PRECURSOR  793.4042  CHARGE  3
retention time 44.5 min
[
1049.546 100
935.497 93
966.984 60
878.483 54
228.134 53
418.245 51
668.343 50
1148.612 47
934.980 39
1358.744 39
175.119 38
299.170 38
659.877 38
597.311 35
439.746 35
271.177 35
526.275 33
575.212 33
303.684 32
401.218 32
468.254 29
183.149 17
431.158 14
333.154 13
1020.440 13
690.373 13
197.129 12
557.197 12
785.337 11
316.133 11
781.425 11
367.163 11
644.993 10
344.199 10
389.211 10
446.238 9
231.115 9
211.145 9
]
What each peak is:
- 175.119: y(1) +R
- 597.311: y(5)
- 668.343: y(6) +A
- 781.425: y(7) +I
- 878.483: y(8) +P
- 439.746: y(8)^2
- 935.497: y(9) +G
- 468.254: y(9)^2
- 1049.546: y(10) +N
- 1148.612: y(11) +V
- 1358.744: y(13) +PI
- 966.984: y(19)^2
- 228.134: b(3) +GLG
- 299.170: b(4) +A
- 446.238: b(5) +F
- 1020.440: b(11)
- 934.980: y(19)-CH4SO^2
- 271.177: a(4)
- 418.245: a(5)
- 183.149: PI-CO internal
- 211.145: PI internal
- 316.133: PAM[+15.9949] internal
- 431.158: PAM[+15.9949]D internal
- 575.212: PAM[+15.9949]DGS internal
Proposed peptide: GLGAFPAM[+15.9949]DGSPIVNGPIAGHVER [near certain]
Formula: C104H164N30O32S; Precursor error: +2.5 ppm; Intensity explained: 79%; Bond coverage: 12 of 23; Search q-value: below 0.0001; Observed mass: 2377.191 Da; Order taken from the database: G1-G3, P6-S11, P12-I13, G20-E23

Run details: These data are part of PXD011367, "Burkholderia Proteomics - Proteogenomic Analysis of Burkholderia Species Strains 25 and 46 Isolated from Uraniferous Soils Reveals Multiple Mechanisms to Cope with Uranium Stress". Organism: Burkholderia sp. H5.7(2011). The sample was digested using trypsin. The data come from Q Exactive.